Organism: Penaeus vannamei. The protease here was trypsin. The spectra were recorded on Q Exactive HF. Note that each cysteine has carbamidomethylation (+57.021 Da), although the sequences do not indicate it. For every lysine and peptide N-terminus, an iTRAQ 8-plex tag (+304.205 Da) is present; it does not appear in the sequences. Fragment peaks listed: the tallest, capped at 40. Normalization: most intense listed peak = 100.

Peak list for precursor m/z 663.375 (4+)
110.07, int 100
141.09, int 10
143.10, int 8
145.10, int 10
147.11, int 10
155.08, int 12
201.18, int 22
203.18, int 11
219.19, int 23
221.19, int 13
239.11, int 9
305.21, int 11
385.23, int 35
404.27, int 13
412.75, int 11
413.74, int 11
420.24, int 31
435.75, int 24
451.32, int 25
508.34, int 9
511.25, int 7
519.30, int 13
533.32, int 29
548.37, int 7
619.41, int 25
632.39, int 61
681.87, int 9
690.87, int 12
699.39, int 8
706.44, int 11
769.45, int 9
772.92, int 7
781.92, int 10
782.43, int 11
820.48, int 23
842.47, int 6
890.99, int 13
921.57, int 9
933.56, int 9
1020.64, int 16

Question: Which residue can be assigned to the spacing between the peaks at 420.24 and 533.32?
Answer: The step is 113.08; leucine or isoleucine (L/I) has residue mass 113.08 and matches it.

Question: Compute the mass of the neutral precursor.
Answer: By the relation M = (m/z − 1.00728) × 4, M is 2649.471 Da.

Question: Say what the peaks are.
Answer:
110.07  imm. H
155.08  int. PG
239.11  int. HT
385.23  b4(2+)
420.24  b1
435.75  b5(2+)
451.32  y1
511.25  int. PGVAAD
533.32  b2
619.41  y3
632.39  b3
681.87  b11-H2O(2+)
690.87  b11(2+)
706.44  y4
769.45  b4
781.92  b13-H2O(2+)
782.43  b13-H2O(2+) 13C
820.48  y5
842.47  y14(2+)
890.99  y15(2+)
933.56  y6

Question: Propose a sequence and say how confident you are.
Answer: DIVHTPGVAADLSHINSPAK - near certain

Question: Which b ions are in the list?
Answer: b1, b2, b3, b4, b5 and b11.

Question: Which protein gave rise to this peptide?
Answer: Malate dehydrogenase (C7M84_009706, A0A423T5Y1), residues 61 to 80.

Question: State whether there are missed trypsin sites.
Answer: No missed sites.

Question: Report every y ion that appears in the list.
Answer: y1, y3, y4, y5, y6, y14 and y15.